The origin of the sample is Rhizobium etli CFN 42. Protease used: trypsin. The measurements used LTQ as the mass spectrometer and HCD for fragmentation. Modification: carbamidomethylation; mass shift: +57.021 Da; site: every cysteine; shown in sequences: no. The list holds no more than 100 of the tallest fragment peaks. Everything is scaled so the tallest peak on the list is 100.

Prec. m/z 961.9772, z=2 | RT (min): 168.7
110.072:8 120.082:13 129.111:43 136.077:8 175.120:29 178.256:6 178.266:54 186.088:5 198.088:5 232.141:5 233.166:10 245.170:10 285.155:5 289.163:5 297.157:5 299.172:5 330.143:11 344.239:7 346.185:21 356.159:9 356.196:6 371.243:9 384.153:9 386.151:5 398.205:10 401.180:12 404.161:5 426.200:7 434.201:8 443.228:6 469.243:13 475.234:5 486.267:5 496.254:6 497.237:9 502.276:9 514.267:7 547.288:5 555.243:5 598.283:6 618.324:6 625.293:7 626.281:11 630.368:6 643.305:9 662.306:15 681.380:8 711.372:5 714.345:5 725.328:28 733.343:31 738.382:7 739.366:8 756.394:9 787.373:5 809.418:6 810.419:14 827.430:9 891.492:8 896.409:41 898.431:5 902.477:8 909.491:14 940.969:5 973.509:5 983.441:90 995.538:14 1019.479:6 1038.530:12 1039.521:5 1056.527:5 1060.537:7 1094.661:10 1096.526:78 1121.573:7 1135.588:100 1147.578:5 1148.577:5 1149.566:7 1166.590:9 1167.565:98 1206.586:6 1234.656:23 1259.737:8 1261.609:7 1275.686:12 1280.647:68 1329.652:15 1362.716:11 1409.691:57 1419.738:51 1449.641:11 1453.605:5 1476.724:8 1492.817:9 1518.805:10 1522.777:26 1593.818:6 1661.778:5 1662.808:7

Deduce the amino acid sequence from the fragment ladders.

Precursor record: m/z 961.9772 | charge 2+ | neutral mass 1921.940 Da.

Stepping through the y ions from the C-terminus, beginning from water plus a proton (19.018):
y1 175.120: +156.102 = R
y2 232.141: +57.021 = G
y3 289.163: +57.022 = G
y4 346.185: +57.022 = G
y ion 502.276: +156.091 = a mass that would fit R, or G + V
y ion 662.306: +160.030 = C(+57.02)
y ion 733.343: +71.037 = A
y ion 896.409: +163.066 = Y
y ion 983.441: +87.032 = S
y ion 1096.526: +113.085 = L/I
y ion 1167.565: +71.039 = A
y ion 1280.647: +113.082 = L/I
y ion 1409.691: +129.044 = E
y ion 1522.777: +113.086 = L/I
y ion 1593.818: +71.041 = A
Step from the final y ion to the whole peptide (MH+): 329.13 = residues left unassigned

For the b series, read from the N-terminus and start from a proton (1.007):
b ion 330.143: +329.136 = residues left unassigned
b ion 401.180: +71.037 = A
b ion 514.267: +113.087 = L/I
b ion 643.305: +129.038 = E
b ion 756.394: +113.089 = L/I
b ion 827.430: +71.036 = A

From these steps alone: [329.136]ALELALSYAC[156.091]GGGR. Leu and Ile weigh the same, so both are written L.

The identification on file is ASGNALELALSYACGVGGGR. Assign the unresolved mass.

Gap 329.136 -> ASGN (329.134)
Gap 156.091 -> GV (156.090)
Its calculated mass is 1921.932 Da, and the precursor gives 1921.940.

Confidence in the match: very high, 99%
Fragment matches: immonium Y = 136.077, y1 = 175.120, int. NA = 186.088, b3-18 = 198.088, y2 = 232.141, y3 = 289.163, int. NAL = 299.172, b4 = 330.143, y4 = 346.185, int. GNAL = 356.196, b5-17 = 384.153, b5 = 401.180, a6 = 486.267, b6-18 = 496.254, b6-17 = 497.237, y6 = 502.276, b6 = 514.267, b7-18 = 625.293, b7-17 = 626.281, b7 = 643.305, y7 = 662.306, y8 = 733.343, b8-18 = 738.382, b8-17 = 739.366, b8 = 756.394, b9-18 = 809.418, b9 = 827.430, y9 = 896.409, y10 = 983.441, y11 = 1096.526, y12 = 1167.565, y13 = 1280.647, y14 = 1409.691, y15 = 1522.777, y16 = 1593.818